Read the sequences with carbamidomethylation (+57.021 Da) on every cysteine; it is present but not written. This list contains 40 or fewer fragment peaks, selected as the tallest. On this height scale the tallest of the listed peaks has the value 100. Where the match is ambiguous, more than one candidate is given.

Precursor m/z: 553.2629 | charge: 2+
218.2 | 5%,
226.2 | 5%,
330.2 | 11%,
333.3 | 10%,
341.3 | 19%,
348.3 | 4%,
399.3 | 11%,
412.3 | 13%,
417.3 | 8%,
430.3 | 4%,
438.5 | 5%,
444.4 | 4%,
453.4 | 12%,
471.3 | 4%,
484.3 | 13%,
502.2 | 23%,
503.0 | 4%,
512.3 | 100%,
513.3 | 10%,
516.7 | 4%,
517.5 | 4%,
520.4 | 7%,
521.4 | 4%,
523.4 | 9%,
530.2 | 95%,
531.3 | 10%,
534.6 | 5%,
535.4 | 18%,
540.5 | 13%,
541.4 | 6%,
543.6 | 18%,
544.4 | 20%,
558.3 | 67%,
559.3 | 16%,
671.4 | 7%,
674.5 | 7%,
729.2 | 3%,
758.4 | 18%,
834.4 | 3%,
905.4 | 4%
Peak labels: 218.2: y2; 330.2: b3-18; 333.3: y3; 348.3: b3; 417.3: b4-18; 453.4: y8^2; 520.4: a5; 530.2: b5-18; 531.3: b5-18 isotope; 544.4: p-18^2; 558.3: y5; 559.3: y5 isotope; 671.4: y6; 758.4: y7; 905.4: y8
Peptide: EAM(+15.99)SIPQDAK (prob. 0.99)
Formula: C45H76N12O18S
Theoretical neutral mass: 1104.5121 Da
Error: -0.8 ppm
Cleavages seen: 6 of 9
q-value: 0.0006
Order not fixed by the main ion series: E1-A2, P6-Q7, A9-K10

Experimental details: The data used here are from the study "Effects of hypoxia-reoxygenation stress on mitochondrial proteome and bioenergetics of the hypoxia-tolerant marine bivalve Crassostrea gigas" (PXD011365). The sample analysed here came from Magallana gigas. Sample conditions: material: gill mitochondria; extract: phosphoprotein-enriched mitochondrial proteins. Protease: trypsin. Fragment tolerance: 0.5 m/z.